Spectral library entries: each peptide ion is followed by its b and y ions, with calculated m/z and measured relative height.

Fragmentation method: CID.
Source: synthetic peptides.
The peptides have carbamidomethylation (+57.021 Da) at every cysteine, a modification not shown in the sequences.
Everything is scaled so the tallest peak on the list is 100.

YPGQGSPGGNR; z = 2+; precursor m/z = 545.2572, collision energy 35
250.632 1 y5++
261.123 7 b2
318.145 4 b3
403.205 2 y4
415.199 3 y9++
446.203 17 b4
463.726 100 y10++
500.258 49 y5
503.225 3 b5
587.290 12 y6
590.257 5 b6
644.311 59 y7
772.370 10 y8
829.391 40 y9
915.396 1 b10
926.444 3 y10

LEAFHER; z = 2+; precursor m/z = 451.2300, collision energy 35
175.119 4 y1
243.134 33 b2
294.648 2 y4++
304.162 10 y2
314.171 12 b3
330.167 50 y5++
394.688 18 y6++
441.220 31 y3
588.289 24 y4
598.298 6 b5
659.326 100 y5
727.341 6 b6
788.369 8 y6

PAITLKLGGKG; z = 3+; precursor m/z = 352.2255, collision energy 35
169.097 31 b2
204.134 3 y2
216.134 32 y5++
261.156 6 y3
280.182 11 y6++
282.181 14 b3
312.708 8 b6++
318.177 89 y4
336.724 5 y7++
369.250 28 b7++
383.229 23 b4
387.248 34 y8++
397.760 3 b8++
426.271 3 b9++
431.261 100 y5
443.790 86 y9++
479.308 88 y10++
490.319 11 b10++
496.313 23 b5
559.356 8 y6
624.408 14 b6
672.440 9 y7
773.488 8 y8

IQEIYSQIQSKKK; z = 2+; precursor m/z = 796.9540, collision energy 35
242.150 9 b2
275.208 6 y2
371.193 40 b3
403.303 3 y3
473.788 4 y8++
484.277 12 b4
490.335 15 y4
555.319 4 y9++
611.861 17 y10++
618.393 14 y5
647.340 7 b5
676.383 49 y11++
723.901 23 b12++
731.477 46 y6
734.372 7 b6
740.412 26 y12++
859.536 13 y7
862.430 9 b7
946.568 69 y8
975.515 13 b8
1103.573 8 b9
1109.631 100 y9
1190.605 5 b10
1222.715 32 y10
1318.700 7 b11
1351.758 48 y11
1446.795 11 b12

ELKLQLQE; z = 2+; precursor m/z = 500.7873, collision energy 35
148.060 43 y1
243.134 19 b2
276.119 70 y2
363.231 14 b6++
371.229 27 b3
379.724 8 y6++
389.203 100 y3
427.261 38 b7++
517.262 22 y4
612.372 27 b5
630.346 46 y5
725.456 32 b6
758.441 46 y6
853.514 38 b7

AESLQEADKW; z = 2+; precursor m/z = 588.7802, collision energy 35
201.087 21 b2
205.097 36 y1
288.119 11 b3
333.192 27 y2
388.682 4 y6++
401.203 9 b4
445.224 2 y7++
448.219 26 y3
486.735 3 b9++
488.740 11 y8++
519.256 30 y4
529.262 19 b5
553.262 5 y9++
648.299 45 y5
658.304 15 b6
729.341 17 b7
776.357 42 y6
844.368 40 b8
889.441 12 y7
972.463 100 b9
976.473 71 y8

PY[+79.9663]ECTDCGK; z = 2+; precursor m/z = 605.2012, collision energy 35
204.134 9 y2
341.090 30 b2
364.165 93 y3
470.132 27 b3
479.192 10 y4
556.675 11 y8++
580.240 23 y5
630.163 11 b4
731.211 14 b5
740.270 18 y6
846.238 100 b6
869.313 56 y7
1006.268 9 b7
1063.290 16 b8
1112.342 23 y8

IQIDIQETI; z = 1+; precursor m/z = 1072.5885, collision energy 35
355.234 3 b3
470.261 25 b4
490.251 14 y4
583.345 32 b5
603.335 6 y5
711.404 39 b6
718.362 4 y6
831.446 16 y7
840.446 86 b7
941.494 100 b8
959.504 4 y8

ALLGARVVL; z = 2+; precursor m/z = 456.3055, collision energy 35
132.102 5 y1
185.128 33 b2
231.170 8 y2
243.674 4 y4++
298.213 25 b3
330.239 3 y3
341.224 9 b7++
355.234 8 b4
364.245 77 y7++
390.758 100 b8++
420.787 2 y8++
426.271 5 b5
486.340 8 y4
557.377 13 y5
582.372 5 b6
614.398 71 y6
681.441 27 b7
727.482 73 y7
780.509 59 b8

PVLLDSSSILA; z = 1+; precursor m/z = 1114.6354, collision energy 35
423.297 2 b4
538.324 35 b5
625.356 7 b6
692.346 3 y7
712.388 9 b7
799.420 20 b8
805.430 3 y8
912.504 49 b9
918.514 3 y9
1025.588 100 b10